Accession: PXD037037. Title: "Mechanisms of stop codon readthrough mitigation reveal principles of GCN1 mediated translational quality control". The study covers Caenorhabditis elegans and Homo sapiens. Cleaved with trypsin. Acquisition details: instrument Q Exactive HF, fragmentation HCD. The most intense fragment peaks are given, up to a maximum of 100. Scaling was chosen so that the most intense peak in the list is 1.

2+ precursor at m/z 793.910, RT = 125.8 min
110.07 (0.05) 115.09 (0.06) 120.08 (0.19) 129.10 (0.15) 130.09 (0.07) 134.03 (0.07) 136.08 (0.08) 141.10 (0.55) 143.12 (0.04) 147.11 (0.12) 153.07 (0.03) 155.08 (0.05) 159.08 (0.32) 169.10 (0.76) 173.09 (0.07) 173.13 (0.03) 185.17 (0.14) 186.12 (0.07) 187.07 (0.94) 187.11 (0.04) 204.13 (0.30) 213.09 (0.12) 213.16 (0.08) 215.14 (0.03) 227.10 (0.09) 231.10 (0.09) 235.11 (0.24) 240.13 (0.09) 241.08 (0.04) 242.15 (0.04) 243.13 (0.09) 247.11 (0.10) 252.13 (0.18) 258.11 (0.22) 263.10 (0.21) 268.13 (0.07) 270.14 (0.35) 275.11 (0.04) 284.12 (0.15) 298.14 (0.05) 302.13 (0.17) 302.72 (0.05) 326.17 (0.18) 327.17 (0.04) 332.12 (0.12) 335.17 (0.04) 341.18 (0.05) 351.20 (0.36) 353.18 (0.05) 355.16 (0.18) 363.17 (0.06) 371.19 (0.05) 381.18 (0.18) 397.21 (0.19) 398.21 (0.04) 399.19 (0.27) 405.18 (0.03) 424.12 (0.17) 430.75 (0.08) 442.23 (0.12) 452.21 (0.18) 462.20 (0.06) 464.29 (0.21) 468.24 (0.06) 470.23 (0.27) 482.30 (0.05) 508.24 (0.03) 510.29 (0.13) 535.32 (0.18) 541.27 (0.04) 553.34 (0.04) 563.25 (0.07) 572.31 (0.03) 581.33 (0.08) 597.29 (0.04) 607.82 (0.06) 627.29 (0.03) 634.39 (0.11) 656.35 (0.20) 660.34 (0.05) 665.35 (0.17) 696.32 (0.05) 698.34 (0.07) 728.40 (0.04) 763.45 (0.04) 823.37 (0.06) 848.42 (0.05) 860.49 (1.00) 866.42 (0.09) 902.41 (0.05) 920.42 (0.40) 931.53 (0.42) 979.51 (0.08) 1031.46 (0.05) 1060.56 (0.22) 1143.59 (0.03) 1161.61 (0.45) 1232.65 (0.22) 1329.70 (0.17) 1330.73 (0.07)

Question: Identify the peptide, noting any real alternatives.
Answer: DAAPATEAPEVALFGK (very high, 99%)

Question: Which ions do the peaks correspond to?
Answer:
m/z 860.49: y8
m/z 187.07: b2
m/z 169.10: int(AP)
m/z 141.10: int(AP-CO)
m/z 1161.61: y11
m/z 931.53: y9
m/z 351.20: y3
m/z 270.14: int(PAT)
m/z 159.08: a2
m/z 204.13: y2
m/z 399.19: int(PATE)
m/z 470.23: int(PATEA)
m/z 1060.56: y10
m/z 258.11: b3
m/z 1232.65: y12
m/z 464.29: y4
m/z 656.35: y13-H2O++
m/z 120.08: immonium F
m/z 397.21: int(APEV)
m/z 355.16: b4
m/z 252.13: int(PAT-H2O)
m/z 535.32: y5
m/z 326.17: int(PEV)
m/z 1329.70: y13
m/z 302.13: int(ATE)
m/z 665.35: y13++
m/z 284.12: int(ATE-H2O)
m/z 129.10: y1-H2O
m/z 510.29: int(PEVAL)
m/z 147.11: y1
m/z 213.09: int(TE-H2O)
m/z 634.39: y6
m/z 231.10: int(TE)
m/z 227.10: int(PE)
m/z 240.13: int(AAP)
m/z 430.75: y8++
m/z 130.09: y1-NH3
m/z 186.12: y2-H2O
m/z 173.09: int(AT)
m/z 607.82: y12-H2O++
m/z 298.14: int(EAP)
m/z 155.08: int(AT-H2O)
m/z 341.18: int(APAT)
m/z 187.11: y2-NH3
m/z 327.17: a4
m/z 572.31: y11-H2O++
m/z 1143.59: y11-H2O

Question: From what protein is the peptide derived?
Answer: Small ribosomal subunit protein uS7 (rps-5, P49041, Caenorhabditis elegans), residues 13 to 28.